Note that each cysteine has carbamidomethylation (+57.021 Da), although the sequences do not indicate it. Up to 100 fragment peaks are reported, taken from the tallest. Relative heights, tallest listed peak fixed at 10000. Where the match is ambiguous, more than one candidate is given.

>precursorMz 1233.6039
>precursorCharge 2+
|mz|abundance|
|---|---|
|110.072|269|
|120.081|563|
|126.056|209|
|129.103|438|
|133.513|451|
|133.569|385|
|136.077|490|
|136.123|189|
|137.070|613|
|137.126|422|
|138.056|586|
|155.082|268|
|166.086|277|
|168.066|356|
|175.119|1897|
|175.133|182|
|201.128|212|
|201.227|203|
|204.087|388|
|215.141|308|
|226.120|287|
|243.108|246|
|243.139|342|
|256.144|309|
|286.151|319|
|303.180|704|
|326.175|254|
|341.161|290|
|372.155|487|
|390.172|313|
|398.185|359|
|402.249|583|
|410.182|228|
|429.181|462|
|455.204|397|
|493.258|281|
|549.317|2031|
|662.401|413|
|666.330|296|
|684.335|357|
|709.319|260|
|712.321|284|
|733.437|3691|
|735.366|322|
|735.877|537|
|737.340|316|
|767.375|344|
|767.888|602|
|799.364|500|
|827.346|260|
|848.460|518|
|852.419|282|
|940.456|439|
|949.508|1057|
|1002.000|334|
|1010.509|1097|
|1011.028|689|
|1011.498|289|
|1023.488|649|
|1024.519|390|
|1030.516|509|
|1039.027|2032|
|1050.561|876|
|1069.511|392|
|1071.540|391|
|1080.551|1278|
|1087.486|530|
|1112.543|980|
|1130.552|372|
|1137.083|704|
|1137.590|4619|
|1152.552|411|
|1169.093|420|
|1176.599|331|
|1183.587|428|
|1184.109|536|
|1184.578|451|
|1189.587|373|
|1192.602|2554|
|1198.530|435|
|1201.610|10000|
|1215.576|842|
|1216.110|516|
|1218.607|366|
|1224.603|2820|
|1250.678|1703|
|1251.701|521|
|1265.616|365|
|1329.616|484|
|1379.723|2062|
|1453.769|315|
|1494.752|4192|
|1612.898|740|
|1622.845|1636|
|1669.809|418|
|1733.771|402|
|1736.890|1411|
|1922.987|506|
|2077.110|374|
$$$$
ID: ELM[Oxidation]GPWNKDEISTTDAIFVQR
Posterior probability: 99%
Modifications: oxidation on M3
Formula: C108H168N28O36S
Monoisotopic mass: 2465.1897 Da
Precursor error: +1.4 ppm
Intensity explained: 71%
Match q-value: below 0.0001
Protein: Plasminogen activator inhibitor 1 (SERPINE1, P05121)
Taxon: Homo sapiens
Peak annotations:
175.12,y1
303.18,y2
402.25,y3
549.32,y4
662.40,y5
733.44,y6
848.46,y7
949.51,y8
1050.56,y9
1137.59,y10
1250.68,y11
1379.72,y12
1494.75,y13
1622.85,y14
1736.89,y15
1922.99,y16
1010.51,y17++
1039.03,y18++
1112.54,y19++
1169.09,y20++
243.14,b2
390.17,b3
1087.49,b9
1329.62,b11
1733.77,b15
286.15,y2-NH3
1002.00,y17-NH3++
1030.52,y18-NH3++
1080.55,y19-CH4SO++
1137.08,y20-CH4SO++
326.18,b3-CH4SO
372.16,b3-H2O
429.18,b4-H2O
666.33,b6-CH4SO
712.32,b6-H2O
827.35,b7-NH3
1023.49,b9-CH4SO
1198.53,b10-H2O
1265.62,b11-CH4SO
215.14,a2
1201.61,precursor-CH4SO++
1224.60,precursor-H2O++
155.08,internal GP
341.16,internal GPW
398.19,internal PWN
455.20,internal GPWN
120.08,imm F

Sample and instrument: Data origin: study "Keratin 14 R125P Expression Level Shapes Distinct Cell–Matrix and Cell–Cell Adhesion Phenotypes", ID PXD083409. The specimen is from Homo sapiens. Proteins were subjected to digestion with trypsin. Instrument | Q Exactive HF.